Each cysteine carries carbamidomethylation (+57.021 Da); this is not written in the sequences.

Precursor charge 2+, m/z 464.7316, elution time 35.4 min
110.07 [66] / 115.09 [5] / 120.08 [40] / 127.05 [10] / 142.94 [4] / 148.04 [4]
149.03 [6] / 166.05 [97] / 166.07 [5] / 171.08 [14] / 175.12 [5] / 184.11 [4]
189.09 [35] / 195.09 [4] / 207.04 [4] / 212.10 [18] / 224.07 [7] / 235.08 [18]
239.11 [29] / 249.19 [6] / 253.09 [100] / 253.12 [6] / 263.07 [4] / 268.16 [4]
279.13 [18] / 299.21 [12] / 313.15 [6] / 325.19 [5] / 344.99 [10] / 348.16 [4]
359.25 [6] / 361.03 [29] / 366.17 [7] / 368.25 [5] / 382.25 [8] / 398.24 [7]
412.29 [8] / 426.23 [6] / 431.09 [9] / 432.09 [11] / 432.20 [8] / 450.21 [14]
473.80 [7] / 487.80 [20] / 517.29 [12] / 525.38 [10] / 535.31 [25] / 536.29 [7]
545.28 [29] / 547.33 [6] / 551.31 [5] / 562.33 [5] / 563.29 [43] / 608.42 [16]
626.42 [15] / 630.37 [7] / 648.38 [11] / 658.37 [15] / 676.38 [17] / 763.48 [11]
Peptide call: HTGPGILSM[Oxidation] - 0.95
PTMs: oxidation on M9; Precursor error: +0.3 ppm; Precursor neutral mass: 927.449 Da; Order not fixed by the main ion series: H1-T2, G3-G5
Marked peaks: imm(H) (110.07) | y1-H2O (148.04) | y1 (166.05) | y2-CH4SO (189.09) | internal GPG (212.10) | y2-H2O (235.08) | b2 (239.11) | y2 (253.09) | internal PGI (268.16) | internal TGPG (313.15) | internal GPGI (325.19) | y3-H2O (348.16) | y3 (366.17) | b5-H2O (432.20) | b5 (450.21) | b6-H2O (545.28) | b6 (563.29) | a7 (648.38) | b7-H2O (658.37) | b7 (676.38)

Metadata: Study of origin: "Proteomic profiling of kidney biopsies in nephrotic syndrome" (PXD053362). Source species: Homo sapiens. Experimental condition: material: laser-microdissected kidney biopsy tissue (FFPE); clinical group: idiopathic nephrotic syndrome. Proteins were subjected to digestion with trypsin. For these measurements the instrument was Orbitrap Exploris 480 and fragmentation was done by HCD.